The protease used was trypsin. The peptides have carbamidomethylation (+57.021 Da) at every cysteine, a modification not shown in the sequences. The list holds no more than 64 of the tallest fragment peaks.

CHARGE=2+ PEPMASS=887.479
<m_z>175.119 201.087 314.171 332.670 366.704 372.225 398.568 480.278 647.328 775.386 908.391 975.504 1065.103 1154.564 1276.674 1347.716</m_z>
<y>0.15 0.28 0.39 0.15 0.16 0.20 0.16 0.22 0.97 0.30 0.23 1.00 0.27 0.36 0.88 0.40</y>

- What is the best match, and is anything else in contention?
  * EALLASTLSLQPNFNR - very strong

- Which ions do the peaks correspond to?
  y1: 175.119
y5: 647.328
y6: 775.386
y8: 975.504
y11: 1276.674
y12: 1347.716
b2: 201.087
b3: 314.171
b5-H2O: 480.278

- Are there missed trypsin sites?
  No missed sites.

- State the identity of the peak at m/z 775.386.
  Identity of m/z 775.386: y6 - the last 6 residues (QPNFNR), charge 1+.